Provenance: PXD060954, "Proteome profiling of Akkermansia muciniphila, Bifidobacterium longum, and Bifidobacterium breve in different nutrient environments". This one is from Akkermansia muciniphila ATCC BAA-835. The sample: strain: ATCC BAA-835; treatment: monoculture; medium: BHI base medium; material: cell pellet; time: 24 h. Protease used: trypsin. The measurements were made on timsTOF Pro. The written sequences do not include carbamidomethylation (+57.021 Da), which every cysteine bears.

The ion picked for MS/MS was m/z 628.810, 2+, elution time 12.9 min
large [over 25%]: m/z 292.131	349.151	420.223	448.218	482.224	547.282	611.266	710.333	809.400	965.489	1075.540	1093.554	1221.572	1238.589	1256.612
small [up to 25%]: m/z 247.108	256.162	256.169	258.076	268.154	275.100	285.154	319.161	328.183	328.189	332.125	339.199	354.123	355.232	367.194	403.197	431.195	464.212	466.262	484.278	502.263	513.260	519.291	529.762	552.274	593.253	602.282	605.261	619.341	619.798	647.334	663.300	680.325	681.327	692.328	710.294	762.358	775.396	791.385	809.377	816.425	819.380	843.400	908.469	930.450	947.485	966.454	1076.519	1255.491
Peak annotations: 319.161 [y3 +N(+0.98)GK] | 482.224 [y4 +Y] | 611.266 [y5 +E] | 710.333 [y6 +V] | 809.400 [y7 +V] | 908.469 [y8 +V] | 965.489 [y9 +G] | 1093.554 [y10 +Q] | 292.131 [b2 +YQ] | 349.151 [b3 +G] | 448.218 [b4 +V] | 547.282 [b5 +V] | 775.396 [b7 +VE] | 464.212 [y4-H2O] | 593.253 [y5-H2O] | 692.328 [y6-H2O] | 791.385 [y7-H2O] | 947.485 [y9-H2O] | 1075.540 [y10-H2O] | 1076.519 [y10-NH3] | 275.100 [b2-NH3] | 332.125 [b3-NH3] | 431.195 [b4-NH3] | 420.223 [a4] | 519.291 [a5] | 619.798 [prec-H2O²⁺] | 1256.612 [prec] | 285.154 [int(QGV)] | 328.183 [int(VVE)] | 355.232 [int(GVVV)]
Interpretation: YQGVVVEYN(+0.98)GK
Assignment confidence: 95%
Explained intensity: 79%
Backbone bonds with an ion: 8 of 10
From protein: Uncharacterized protein (Amuc_1102, B2UR43)
Position in protein: 150-160
Protein's organism: Akkermansia muciniphila
Measured neutral mass: 1255.605 Da